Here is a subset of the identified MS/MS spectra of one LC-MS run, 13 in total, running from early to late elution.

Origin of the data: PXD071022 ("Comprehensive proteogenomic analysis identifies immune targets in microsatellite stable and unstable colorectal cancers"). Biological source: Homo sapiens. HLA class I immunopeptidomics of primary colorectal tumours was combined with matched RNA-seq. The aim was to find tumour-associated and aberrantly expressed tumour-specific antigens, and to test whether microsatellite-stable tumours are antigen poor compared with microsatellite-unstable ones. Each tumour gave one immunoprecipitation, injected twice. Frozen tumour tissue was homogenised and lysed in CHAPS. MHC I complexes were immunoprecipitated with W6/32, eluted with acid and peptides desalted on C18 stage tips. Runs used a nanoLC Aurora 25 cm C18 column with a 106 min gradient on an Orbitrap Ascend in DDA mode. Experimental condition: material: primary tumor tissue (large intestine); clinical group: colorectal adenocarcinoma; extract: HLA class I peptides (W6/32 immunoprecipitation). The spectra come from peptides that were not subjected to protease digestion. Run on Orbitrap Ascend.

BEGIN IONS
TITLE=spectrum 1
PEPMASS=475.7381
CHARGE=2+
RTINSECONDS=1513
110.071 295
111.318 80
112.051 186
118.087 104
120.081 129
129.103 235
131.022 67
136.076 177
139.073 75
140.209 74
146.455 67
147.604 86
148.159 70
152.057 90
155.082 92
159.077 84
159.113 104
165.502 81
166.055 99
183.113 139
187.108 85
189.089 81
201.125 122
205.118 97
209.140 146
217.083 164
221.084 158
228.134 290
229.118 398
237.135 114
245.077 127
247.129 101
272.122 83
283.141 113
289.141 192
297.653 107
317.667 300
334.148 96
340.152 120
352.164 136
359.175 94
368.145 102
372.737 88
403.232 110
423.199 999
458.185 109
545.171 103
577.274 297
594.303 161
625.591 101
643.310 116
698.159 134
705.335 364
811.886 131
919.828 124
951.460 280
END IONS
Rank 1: HVDAPGQQV
Probability: 99%
Ions assigned:
110.071: imm H
118.087: y(1)
209.140: a(2)
228.134: y(2)-H2O
229.118: y(2)-NH3
237.135: b(2)
283.141: int PGQ
289.141: b(6)++
334.148: b(3)-H2O
352.164: b(3)
423.199: b(4)
577.274: b(6)
705.335: b(7)

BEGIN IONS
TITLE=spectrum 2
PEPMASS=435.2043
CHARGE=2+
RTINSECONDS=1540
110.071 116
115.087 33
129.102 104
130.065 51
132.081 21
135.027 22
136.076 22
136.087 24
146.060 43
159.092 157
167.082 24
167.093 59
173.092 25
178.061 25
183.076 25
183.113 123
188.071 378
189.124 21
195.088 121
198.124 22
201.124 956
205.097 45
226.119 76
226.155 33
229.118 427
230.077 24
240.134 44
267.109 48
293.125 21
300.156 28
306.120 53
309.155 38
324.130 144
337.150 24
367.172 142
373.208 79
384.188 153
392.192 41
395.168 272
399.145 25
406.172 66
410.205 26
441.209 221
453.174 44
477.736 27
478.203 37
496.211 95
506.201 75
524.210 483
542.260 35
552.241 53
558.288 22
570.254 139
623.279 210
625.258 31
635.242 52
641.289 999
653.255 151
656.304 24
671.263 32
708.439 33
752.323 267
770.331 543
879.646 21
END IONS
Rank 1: VEAEGHEV
Probability: 99%
Ions assigned:
110.071: imm H
167.093: int GH-CO
195.088: int GH
201.124: a(2)
229.118: b(2)
267.109: int HE
300.156: b(3)
306.120: int EGH-H2O
324.130: int EGH
384.188: y(3)
395.168: int AEGH
441.209: y(4)
453.174: int EGHE
552.241: y(5)-H2O
570.254: y(5)
623.279: b(6)
641.289: y(6)
752.323: b(7)
770.331: y(7)

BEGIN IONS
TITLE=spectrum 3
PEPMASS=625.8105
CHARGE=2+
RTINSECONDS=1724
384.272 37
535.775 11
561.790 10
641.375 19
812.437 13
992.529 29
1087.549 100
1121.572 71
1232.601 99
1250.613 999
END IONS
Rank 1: EERQLREQY
Probability: 90%
Ions assigned:
812.437: b(6)
992.529: y(7)
1121.572: y(8)
1250.613: parent

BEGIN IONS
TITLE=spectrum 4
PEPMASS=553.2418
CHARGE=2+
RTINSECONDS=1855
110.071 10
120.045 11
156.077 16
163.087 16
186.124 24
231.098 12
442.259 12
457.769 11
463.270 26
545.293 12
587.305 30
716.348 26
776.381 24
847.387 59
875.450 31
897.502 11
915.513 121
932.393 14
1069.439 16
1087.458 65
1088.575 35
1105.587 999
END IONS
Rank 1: EEMEFRQH
Probability: 90%
Ions assigned:
110.071: imm H
156.077: y(1)
231.098: a(2)
587.305: y(4)
716.348: y(5)
847.387: y(6)
932.393: b(7)-H2O

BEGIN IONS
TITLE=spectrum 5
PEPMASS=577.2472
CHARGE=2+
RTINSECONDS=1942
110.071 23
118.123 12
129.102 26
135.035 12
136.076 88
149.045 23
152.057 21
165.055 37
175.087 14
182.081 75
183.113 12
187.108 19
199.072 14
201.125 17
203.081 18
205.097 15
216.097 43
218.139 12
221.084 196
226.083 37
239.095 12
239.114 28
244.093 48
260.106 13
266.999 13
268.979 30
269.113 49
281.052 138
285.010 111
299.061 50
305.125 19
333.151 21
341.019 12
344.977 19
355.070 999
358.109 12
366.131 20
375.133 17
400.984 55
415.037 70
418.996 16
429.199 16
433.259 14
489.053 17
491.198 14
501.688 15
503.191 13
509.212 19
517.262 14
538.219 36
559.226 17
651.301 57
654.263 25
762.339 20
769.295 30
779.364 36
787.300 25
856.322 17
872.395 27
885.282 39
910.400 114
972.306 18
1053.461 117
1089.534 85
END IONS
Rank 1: NEMQLKDEM[+15.9949]
Probability: 90%
Ions assigned:
216.097: a(2)
226.083: b(2)-H2O
244.093: b(2)
358.109: b(3)-NH3
375.133: b(3)
503.191: b(4)
538.219: y(4)
651.301: y(5)
762.339: y(6)-NH3
779.364: y(6)
910.400: y(7)

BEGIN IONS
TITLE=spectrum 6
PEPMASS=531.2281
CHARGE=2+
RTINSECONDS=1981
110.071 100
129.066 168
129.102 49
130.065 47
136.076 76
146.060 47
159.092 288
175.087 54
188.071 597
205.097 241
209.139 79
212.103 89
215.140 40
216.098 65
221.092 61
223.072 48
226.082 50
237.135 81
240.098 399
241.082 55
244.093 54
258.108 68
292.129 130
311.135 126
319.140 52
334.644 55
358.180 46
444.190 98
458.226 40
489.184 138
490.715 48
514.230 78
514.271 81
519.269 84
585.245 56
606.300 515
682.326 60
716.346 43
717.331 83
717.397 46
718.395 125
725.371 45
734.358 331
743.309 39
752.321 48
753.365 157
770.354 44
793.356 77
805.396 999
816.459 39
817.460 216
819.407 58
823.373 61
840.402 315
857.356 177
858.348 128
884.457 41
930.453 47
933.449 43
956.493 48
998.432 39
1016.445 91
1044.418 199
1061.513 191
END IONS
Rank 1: HVM[+15.9949]SNTGNW
Probability: 85%
Not ruled out: HMKDSSGNW [5%]
More than one sequence is compatible with the scan.
Ions assigned, assuming the first:
110.071: imm H
159.092: imm W
205.097: y(1)
209.139: a(2)
237.135: b(2)
319.140: y(2)
334.644: b(6)-H2O++
585.245: b(5)
743.309: b(7)
793.356: b(8)-CH4SO
857.356: b(8)

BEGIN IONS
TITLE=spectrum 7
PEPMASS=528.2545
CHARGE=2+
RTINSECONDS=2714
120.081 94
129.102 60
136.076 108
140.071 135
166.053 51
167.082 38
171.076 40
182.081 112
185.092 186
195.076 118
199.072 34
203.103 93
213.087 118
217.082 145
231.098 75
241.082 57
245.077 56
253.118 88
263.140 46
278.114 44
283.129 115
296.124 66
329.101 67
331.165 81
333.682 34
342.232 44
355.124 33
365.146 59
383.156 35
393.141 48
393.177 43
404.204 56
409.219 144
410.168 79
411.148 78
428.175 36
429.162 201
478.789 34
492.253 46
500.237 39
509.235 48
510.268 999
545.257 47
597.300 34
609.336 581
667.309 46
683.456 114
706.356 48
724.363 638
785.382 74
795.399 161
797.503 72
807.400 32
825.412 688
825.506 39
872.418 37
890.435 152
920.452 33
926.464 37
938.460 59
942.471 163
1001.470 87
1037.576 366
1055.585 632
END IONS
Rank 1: ETTDVTRSF
Probability: 99%
Ions assigned:
120.081: imm F
199.072: int TD-H2O
203.103: a(2)
213.087: b(2)-H2O
217.082: int TD
231.098: b(2)
253.118: y(2)
404.204: y(7)-H2O++
409.219: y(3)
429.162: b(4)-H2O
492.253: y(4)-H2O
510.268: y(4)
609.336: y(5)
706.356: y(6)-H2O
724.363: y(6)
785.382: b(7)-H2O
807.400: y(7)-H2O
825.412: y(7)
872.418: b(8)-H2O
926.464: y(8)

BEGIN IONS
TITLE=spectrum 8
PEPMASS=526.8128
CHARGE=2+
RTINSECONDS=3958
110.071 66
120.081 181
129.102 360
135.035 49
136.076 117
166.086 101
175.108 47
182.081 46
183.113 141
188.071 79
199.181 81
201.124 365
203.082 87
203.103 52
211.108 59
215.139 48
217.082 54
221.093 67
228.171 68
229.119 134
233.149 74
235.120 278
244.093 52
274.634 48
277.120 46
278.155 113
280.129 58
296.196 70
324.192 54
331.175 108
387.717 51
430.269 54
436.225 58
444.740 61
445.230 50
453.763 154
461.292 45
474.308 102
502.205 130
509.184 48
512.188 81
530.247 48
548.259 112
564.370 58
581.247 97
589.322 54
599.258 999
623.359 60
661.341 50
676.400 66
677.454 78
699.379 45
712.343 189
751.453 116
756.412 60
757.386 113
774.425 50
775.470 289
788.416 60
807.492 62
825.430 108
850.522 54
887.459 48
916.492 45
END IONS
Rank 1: TTVKFVVKM
Probability: 99%
Ions assigned:
120.081: imm F
175.108: a(2)
203.103: b(2)
278.155: y(2)
430.269: b(4)
623.359: y(5)
676.400: b(6)
751.453: y(6)
775.470: b(7)
850.522: y(7)

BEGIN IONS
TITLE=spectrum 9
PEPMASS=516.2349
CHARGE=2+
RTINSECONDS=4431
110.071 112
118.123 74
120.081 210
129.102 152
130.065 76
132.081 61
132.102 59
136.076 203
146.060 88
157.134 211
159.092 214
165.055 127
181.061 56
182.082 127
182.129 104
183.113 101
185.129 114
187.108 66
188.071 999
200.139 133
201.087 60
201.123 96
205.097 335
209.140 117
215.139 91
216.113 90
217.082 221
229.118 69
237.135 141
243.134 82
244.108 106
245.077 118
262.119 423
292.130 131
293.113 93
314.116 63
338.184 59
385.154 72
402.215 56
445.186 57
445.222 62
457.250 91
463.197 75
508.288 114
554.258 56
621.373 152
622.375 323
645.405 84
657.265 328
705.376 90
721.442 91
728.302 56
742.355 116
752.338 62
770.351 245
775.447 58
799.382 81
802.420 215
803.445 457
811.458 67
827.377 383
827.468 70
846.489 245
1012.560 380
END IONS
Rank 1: HVTSECLGW
Probability: 99%
Ions assigned:
110.071: imm H
159.092: imm W
205.097: y(1)
209.140: a(2)
237.135: b(2)
244.108: y(2)-H2O
262.119: y(2)
338.184: b(3)
554.258: b(5)
657.265: b(6)
742.355: a(7)
752.338: b(7)-H2O
770.351: b(7)
799.382: a(8)
827.377: b(8)

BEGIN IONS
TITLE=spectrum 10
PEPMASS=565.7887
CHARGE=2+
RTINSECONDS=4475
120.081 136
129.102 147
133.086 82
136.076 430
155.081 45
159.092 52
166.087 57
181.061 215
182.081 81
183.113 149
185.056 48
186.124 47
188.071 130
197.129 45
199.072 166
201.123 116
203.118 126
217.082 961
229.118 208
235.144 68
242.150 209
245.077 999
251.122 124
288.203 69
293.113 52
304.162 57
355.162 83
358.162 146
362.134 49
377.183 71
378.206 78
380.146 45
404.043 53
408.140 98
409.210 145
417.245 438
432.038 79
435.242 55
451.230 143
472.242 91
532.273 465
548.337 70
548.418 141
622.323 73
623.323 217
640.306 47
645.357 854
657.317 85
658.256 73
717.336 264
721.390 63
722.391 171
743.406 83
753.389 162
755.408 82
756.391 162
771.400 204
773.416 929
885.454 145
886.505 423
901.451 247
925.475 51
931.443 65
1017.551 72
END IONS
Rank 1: DELQIDERL
Probability: 99%
Ions assigned:
201.123: int ID-CO
217.082: a(2)
229.118: int ID
242.150: int LQ
245.077: b(2)
288.203: y(2)
358.162: b(3)
378.206: y(6)-H2O++
417.245: y(3)
435.242: y(7)-NH3++
532.273: y(4)
645.357: y(5)
755.408: y(6)-H2O
756.391: y(6)-NH3
773.416: y(6)
886.505: y(7)
Likely co-fragmented peptide: DEYVNVKDF (2+), giving y(1) 166.087, b(3) 408.140, y(3) 409.210, y(5) 622.323, y(6) 721.390

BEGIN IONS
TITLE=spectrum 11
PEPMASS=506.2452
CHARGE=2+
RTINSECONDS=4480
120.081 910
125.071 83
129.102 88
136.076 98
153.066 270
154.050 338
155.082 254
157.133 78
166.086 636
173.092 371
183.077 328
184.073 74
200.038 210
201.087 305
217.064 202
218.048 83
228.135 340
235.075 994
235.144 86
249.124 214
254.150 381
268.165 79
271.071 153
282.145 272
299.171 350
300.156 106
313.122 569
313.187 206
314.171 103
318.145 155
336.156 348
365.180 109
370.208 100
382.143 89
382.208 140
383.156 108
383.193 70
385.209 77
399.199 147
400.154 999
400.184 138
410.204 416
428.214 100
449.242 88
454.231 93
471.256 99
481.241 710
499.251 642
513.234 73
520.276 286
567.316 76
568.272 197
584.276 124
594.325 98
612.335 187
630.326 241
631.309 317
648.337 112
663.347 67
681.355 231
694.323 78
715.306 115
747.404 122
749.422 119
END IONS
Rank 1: EAVQAISM[+15.9949]F
Probability: 99%
Ions assigned:
120.081: imm F
166.086: y(1)
173.092: a(2)
183.077: b(2)-H2O
201.087: b(2)
217.064: int SM[+15.9949]-H2O
228.135: int VQ
235.075: int SM[+15.9949]
249.124: y(2)-CH4SO
282.145: b(3)-H2O
299.171: int AVQ
300.156: b(3)
313.122: y(2)
313.187: int QAI
336.156: y(3)-CH4SO
370.208: int AVQA
382.143: y(3)-H2O
400.154: y(3)
410.204: b(4)-H2O
428.214: b(4)
449.242: y(4)-CH4SO
471.256: a(5)
481.241: b(5)-H2O
499.251: b(5)
513.234: y(4)
520.276: y(5)-CH4SO
584.276: y(5)
594.325: b(6)-H2O
612.335: b(6)
648.337: y(6)-CH4SO
681.355: b(7)-H2O
694.323: y(6)-H2O
747.404: y(7)-CH4SO

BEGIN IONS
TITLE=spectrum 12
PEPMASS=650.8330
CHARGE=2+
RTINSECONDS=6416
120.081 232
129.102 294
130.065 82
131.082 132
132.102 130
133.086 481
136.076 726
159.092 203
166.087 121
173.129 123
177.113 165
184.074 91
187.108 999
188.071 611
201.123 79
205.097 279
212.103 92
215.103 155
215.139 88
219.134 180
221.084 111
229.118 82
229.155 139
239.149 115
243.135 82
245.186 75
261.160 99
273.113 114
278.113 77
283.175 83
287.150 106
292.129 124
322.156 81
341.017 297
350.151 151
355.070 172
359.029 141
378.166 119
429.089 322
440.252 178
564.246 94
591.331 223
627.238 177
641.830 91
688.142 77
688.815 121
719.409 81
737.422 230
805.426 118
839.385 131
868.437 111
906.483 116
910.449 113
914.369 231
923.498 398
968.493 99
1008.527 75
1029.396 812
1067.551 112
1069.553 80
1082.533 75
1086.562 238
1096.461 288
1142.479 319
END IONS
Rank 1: DVYWKIYNSI
Probability: 99%
Ions assigned:
132.102: y(1)
136.076: imm Y
159.092: imm W
187.108: a(2)
201.123: y(2)-H2O
215.103: b(2)
219.134: y(2)
378.166: b(3)
564.246: b(4)
591.331: int YWKI
641.830: parent-H2O++
719.409: y(6)-H2O
737.422: y(6)
805.426: b(6)
923.498: y(7)
968.493: b(7)
1082.533: b(8)
1086.562: y(8)

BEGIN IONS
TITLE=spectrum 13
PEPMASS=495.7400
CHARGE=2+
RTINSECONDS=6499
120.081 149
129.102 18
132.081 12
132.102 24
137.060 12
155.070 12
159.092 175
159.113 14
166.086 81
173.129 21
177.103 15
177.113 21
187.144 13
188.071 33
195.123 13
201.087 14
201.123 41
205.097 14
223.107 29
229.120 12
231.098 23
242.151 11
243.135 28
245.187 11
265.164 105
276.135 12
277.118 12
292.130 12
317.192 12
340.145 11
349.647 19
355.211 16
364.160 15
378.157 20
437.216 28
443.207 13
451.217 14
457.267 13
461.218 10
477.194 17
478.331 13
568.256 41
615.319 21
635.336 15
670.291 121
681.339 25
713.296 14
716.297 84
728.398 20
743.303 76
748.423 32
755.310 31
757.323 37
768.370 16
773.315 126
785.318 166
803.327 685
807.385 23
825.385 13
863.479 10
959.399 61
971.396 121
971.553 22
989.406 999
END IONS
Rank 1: DIAHMISGF
Probability: 90%
Ions assigned:
120.081: imm F
166.086: y(1)
201.123: a(2)
205.097: y(2)-H2O
223.107: y(2)
229.120: b(2)
292.130: y(3)-H2O
437.216: b(4)
568.256: b(5)
681.339: b(6)
768.370: b(7)
807.385: b(8)-H2O
825.385: b(8)